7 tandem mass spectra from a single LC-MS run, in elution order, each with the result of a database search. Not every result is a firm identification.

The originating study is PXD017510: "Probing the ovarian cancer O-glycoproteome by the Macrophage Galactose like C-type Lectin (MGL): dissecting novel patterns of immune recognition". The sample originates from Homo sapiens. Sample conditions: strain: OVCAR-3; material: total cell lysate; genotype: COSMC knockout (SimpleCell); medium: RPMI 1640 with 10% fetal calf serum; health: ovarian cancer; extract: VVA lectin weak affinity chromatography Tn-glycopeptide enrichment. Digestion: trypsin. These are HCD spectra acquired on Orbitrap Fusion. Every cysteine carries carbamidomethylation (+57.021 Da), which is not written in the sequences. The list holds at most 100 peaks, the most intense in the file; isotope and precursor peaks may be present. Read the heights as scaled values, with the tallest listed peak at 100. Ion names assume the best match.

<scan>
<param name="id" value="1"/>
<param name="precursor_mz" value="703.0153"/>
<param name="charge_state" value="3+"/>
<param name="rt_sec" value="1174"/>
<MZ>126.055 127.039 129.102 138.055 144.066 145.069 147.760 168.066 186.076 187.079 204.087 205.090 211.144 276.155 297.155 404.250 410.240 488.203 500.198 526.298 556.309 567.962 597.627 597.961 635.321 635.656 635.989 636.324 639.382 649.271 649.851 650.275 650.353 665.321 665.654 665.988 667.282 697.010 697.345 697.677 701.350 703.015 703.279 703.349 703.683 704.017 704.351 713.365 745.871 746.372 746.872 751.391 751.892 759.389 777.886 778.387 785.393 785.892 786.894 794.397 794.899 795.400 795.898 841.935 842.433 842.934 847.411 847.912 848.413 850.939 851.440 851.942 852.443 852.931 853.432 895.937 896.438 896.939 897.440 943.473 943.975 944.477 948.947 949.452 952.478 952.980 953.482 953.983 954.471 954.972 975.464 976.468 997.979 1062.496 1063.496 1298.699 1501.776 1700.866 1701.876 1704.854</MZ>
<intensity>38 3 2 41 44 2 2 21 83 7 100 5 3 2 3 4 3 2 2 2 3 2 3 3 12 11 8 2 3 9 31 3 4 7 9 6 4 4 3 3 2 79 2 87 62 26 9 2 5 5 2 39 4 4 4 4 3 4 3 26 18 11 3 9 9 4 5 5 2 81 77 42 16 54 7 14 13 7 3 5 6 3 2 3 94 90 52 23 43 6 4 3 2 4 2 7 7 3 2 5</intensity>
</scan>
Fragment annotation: 129.102 y(1)-H2O, 138.055 oxonium HexNAc fragment, 144.066 oxonium HexNAc fragment, 145.069 oxonium HexNAc fragment isotope, 168.066 oxonium HexNAc-2H2O, 186.076 oxonium HexNAc-H2O, 187.079 oxonium HexNAc-H2O isotope, 204.087 oxonium HexNAc, 205.090 oxonium HexNAc isotope, 211.144 b(2), 276.155 y(2), 297.155 int(PAQ), 404.250 y(3), 410.240 b(4), 526.298 int(PAQTK), 635.321 Y1+++, 635.656 Y1+++ isotope, 635.989 Y1+++ 2nd isotope, 636.324 Y1+++ 3rd isotope, 639.382 b(6), 701.350 y(12)-H2O++, 703.015 precursor+++, 703.349 precursor+++ isotope, 703.683 precursor+++ 2nd isotope, 704.017 precursor+++ 3rd isotope, 713.365 b(13)++, 745.871 y(13)++, 746.372 y(13)++ isotope, 746.872 y(13)++ 2nd isotope, 777.886 b(14)++, 778.387 b(14)++ isotope, 785.393 y(14)-H2O++, 785.892 y(14)-H2O++ isotope, 794.397 y(14)++, 794.899 y(14)++ isotope, 795.400 y(14)++ 2nd isotope, 795.898 y(14)++ 3rd isotope, 850.939 Y0++, 851.440 Y0++ isotope, 851.942 Y0++ 2nd isotope, 852.443 Y0++ 3rd isotope, 952.478 Y1++, 952.980 Y1++ isotope, 953.482 Y1++ 2nd isotope, 953.983 Y1++ 3rd isotope, 975.464 y(8), 976.468 y(8) isotope, 1062.496 y(9), 1063.496 y(9) isotope, 1700.866 Y0, 1701.876 Y0 isotope
Suggested sequence: IPAQTKSPEETDKEK plus O-linked sugar of composition HexNAc2 (+406.159 Da), site not determined [90%]

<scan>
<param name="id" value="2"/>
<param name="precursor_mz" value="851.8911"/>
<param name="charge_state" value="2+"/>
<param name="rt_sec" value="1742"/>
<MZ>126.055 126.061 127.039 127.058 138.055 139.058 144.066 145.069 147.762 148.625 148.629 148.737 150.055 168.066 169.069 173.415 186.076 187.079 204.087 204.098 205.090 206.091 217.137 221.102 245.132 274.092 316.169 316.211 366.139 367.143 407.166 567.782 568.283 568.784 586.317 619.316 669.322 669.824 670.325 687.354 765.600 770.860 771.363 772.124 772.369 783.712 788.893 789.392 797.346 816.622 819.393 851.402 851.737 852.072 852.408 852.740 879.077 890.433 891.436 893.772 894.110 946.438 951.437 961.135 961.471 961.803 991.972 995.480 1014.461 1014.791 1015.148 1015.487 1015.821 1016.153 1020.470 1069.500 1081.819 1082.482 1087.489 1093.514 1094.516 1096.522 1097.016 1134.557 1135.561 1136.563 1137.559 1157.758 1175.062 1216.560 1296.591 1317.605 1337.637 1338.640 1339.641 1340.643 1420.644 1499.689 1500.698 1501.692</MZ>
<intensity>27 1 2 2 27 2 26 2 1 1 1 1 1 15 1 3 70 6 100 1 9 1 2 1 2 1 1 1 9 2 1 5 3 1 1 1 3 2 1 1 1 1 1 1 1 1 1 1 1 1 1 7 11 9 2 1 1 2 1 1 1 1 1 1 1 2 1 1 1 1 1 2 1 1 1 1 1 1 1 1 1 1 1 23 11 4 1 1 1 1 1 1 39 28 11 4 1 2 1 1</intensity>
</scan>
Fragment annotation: no ion series assigned
Suggested sequence: no reliable match

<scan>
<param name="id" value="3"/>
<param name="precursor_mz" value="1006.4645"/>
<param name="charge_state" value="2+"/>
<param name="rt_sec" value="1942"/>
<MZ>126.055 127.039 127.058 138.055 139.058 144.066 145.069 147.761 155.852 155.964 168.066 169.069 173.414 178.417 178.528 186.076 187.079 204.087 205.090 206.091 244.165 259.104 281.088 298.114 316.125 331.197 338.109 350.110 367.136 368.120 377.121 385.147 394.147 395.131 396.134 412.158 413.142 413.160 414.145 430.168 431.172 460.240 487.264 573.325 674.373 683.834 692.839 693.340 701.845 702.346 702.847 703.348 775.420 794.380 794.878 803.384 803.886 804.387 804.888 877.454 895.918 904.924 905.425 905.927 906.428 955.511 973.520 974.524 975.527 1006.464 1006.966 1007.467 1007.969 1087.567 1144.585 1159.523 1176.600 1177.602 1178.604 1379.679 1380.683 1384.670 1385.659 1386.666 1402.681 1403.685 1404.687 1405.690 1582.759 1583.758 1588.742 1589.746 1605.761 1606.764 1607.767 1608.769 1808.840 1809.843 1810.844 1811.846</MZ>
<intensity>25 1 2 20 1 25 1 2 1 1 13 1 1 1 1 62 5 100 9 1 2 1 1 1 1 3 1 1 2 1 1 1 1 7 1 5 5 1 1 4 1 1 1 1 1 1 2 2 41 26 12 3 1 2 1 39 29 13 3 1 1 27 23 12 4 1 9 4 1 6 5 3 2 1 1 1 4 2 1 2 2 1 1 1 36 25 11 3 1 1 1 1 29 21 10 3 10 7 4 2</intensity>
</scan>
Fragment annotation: 138.055 oxonium HexNAc fragment, 139.058 oxonium HexNAc fragment isotope, 144.066 oxonium HexNAc fragment, 145.069 oxonium HexNAc fragment isotope, 168.066 oxonium HexNAc-2H2O, 169.069 oxonium HexNAc-2H2O isotope, 186.076 oxonium HexNAc-H2O, 187.079 oxonium HexNAc-H2O isotope, 204.087 oxonium HexNAc, 205.090 oxonium HexNAc isotope, 244.165 y(2), 259.104 b(4), 298.114 b(5)-H2O, 316.125 int(GSGN), 331.197 y(3), 412.158 b(6)-H2O, 413.142 b(6)-NH3, 413.160 b(6)-H2O isotope, 414.145 b(6)-NH3 isotope, 430.168 b(6), 431.172 b(6) isotope, 460.240 y(4), 487.264 y(9)++, 573.325 y(5), 674.373 y(6), 701.845 Y0++, 702.346 Y0++ isotope, 702.847 Y0++ 2nd isotope, 703.348 Y0++ 3rd isotope, 803.384 Y1++, 803.886 Y1++ isotope, 804.387 Y1++ 2nd isotope, 804.888 Y1++ 3rd isotope, 973.520 y(9), 974.524 y(9) isotope, 975.527 y(9) 2nd isotope, 1006.464 precursor++, 1006.966 precursor++ isotope, 1007.467 precursor++ 2nd isotope, 1007.969 precursor++ 3rd isotope, 1087.567 y(10), 1402.681 Y0, 1403.685 Y0 isotope, 1404.687 Y0 2nd isotope, 1405.690 Y0 3rd isotope, 1605.761 Y1, 1606.764 Y1 isotope, 1607.767 Y1 2nd isotope, 1608.769 Y1 3rd isotope
Suggested sequence: GGGSGNPTTTIESPK with O-linked sugar of composition HexNAc3 (+609.238 Da) (unlocalised) [90%]

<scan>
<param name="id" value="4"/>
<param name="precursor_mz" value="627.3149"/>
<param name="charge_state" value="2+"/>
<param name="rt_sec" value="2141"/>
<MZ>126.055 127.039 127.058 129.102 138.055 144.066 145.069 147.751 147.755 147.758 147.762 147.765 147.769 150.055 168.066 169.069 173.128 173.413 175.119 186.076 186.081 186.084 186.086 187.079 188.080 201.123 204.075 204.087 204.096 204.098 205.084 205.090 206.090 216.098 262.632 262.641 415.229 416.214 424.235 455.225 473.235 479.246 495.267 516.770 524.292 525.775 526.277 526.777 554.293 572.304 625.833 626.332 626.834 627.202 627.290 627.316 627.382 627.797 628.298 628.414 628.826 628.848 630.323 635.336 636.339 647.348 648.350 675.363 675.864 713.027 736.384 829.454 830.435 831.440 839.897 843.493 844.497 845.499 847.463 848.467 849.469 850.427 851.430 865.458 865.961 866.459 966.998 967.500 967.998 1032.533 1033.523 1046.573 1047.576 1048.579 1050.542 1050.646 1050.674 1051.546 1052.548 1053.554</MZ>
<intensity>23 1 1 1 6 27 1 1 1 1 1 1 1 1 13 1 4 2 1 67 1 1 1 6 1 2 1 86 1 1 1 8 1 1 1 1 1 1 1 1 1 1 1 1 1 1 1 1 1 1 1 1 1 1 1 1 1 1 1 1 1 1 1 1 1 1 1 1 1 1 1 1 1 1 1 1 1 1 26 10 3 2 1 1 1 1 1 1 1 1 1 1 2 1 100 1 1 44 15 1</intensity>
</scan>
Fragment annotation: no ion series assigned
Suggested sequence: no peptide assigned

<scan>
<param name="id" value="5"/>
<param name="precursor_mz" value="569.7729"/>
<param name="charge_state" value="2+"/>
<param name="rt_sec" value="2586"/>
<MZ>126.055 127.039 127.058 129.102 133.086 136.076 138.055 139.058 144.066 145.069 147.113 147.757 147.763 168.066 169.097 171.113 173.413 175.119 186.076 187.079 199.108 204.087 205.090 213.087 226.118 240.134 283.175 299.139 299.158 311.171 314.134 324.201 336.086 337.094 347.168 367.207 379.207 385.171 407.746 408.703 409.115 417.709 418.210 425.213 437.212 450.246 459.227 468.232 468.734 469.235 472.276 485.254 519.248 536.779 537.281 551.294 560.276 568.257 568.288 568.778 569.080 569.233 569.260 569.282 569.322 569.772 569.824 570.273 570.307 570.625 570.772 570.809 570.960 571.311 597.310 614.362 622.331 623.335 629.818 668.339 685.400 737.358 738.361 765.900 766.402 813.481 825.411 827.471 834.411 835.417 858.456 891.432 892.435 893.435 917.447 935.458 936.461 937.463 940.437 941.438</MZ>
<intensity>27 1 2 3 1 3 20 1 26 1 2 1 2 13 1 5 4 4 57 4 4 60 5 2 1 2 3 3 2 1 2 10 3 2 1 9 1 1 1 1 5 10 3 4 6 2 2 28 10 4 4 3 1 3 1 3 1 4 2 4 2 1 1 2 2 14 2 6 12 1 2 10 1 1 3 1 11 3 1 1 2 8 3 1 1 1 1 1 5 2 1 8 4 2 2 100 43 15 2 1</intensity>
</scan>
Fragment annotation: 138.055 oxonium HexNAc fragment, 139.058 oxonium HexNAc fragment isotope, 144.066 oxonium HexNAc fragment, 145.069 oxonium HexNAc fragment isotope, 168.066 oxonium HexNAc-2H2O, 171.113 a(2), 175.119 y(1), 186.076 oxonium HexNAc-H2O, 187.079 oxonium HexNAc-H2O isotope, 199.108 b(2), 204.087 oxonium HexNAc, 205.090 oxonium HexNAc isotope, 213.087 int(PD), 314.134 b(3), 385.171 b(4), 408.703 y(7)-H2O++, 417.709 y(7)++, 418.210 y(7)++ isotope, 450.246 y(3), 468.232 Y0++, 468.734 Y0++ isotope, 469.235 Y0++ 2nd isotope, 551.294 y(4), 569.772 precursor++, 570.273 precursor++ isotope, 570.772 precursor++ 2nd isotope, 622.331 y(5), 623.335 y(5) isotope, 737.358 y(6), 738.361 y(6) isotope, 834.411 y(7), 835.417 y(7) isotope, 935.458 Y0, 936.461 Y0 isotope, 937.463 Y0 2nd isotope
Suggested sequence: TPDATFQR and O-linked sugar of composition HexNAc1 (+203.079 Da), position not fixed by the fragments [90%]

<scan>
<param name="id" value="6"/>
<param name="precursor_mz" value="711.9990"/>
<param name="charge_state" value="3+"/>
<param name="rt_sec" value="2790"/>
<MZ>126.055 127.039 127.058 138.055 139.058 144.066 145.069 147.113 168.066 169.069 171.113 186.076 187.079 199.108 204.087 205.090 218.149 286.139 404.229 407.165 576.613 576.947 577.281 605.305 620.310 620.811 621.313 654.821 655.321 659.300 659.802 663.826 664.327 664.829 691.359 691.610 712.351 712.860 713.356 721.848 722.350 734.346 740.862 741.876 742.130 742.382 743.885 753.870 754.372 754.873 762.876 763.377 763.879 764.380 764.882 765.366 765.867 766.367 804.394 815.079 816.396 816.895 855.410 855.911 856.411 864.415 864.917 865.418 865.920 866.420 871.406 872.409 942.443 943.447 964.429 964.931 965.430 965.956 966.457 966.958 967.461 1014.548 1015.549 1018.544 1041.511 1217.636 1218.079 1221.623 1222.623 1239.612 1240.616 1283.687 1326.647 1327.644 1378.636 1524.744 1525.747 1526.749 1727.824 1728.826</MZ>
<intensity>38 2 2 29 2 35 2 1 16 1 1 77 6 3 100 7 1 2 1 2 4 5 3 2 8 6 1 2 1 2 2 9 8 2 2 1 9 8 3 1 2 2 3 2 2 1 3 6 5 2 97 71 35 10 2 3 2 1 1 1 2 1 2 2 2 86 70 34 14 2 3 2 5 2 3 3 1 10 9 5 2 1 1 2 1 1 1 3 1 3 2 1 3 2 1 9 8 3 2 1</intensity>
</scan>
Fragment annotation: 138.055 oxonium HexNAc fragment, 139.058 oxonium HexNAc fragment isotope, 144.066 oxonium HexNAc fragment, 145.069 oxonium HexNAc fragment isotope, 147.113 y(1), 168.066 oxonium HexNAc-2H2O, 169.069 oxonium HexNAc-2H2O isotope, 171.113 a(2), 186.076 oxonium HexNAc-H2O, 187.079 oxonium HexNAc-H2O isotope, 199.108 b(2), 204.087 oxonium HexNAc, 205.090 oxonium HexNAc isotope, 218.149 y(2), 286.139 b(3), 404.229 y(3), 576.613 Y1+++, 576.947 Y1+++ isotope, 577.281 Y1+++ 2nd isotope, 605.305 y(5), 620.310 y(11)++, 620.811 y(11)++ isotope, 621.313 y(11)++ 2nd isotope, 654.821 y(12)-H2O++, 655.321 y(12)-H2O++ isotope, 663.826 y(12)++, 664.327 y(12)++ isotope, 664.829 y(12)++ 2nd isotope, 734.346 y(6), 762.876 Y0++, 763.377 Y0++ isotope, 763.879 Y0++ 2nd isotope, 764.380 Y0++ 3rd isotope, 864.415 Y1++, 864.917 Y1++ isotope, 865.418 Y1++ 2nd isotope, 865.920 Y1++ 3rd isotope, 871.406 y(7), 872.409 y(7) isotope, 942.443 y(8), 943.447 y(8) isotope, 1041.511 y(9), 1239.612 y(11), 1240.616 y(11) isotope, 1326.647 y(12), 1327.644 y(12) isotope, 1378.636 b(13), 1524.744 Y0, 1525.747 Y0 isotope, 1526.749 Y0 2nd isotope, 1727.824 Y1, 1728.826 Y1 isotope
Suggested sequence: TPSPTVAHESNWAK + O-linked sugar of composition HexNAc3 (+609.238 Da) (site open) [90%]

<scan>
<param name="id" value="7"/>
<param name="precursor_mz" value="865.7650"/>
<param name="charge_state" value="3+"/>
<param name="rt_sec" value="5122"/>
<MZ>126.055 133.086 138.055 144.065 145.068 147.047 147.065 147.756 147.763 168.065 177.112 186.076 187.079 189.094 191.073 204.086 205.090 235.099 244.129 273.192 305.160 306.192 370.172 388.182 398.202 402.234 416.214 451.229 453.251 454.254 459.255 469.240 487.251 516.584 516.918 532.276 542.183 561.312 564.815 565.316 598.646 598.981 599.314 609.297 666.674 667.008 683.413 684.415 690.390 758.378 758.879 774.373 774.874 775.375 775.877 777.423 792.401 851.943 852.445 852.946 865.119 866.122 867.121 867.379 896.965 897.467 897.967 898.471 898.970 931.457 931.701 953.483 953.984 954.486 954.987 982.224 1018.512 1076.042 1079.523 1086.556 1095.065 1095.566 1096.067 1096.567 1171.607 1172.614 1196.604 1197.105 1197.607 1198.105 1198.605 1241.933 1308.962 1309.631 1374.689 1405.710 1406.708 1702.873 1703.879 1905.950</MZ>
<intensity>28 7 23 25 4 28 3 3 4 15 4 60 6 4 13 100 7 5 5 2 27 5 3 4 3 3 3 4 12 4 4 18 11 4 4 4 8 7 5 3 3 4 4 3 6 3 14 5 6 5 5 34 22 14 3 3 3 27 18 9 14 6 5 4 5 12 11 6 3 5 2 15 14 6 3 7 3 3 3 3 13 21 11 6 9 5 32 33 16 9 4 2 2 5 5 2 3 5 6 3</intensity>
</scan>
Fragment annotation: no ion series assigned
Suggested sequence: no reliable match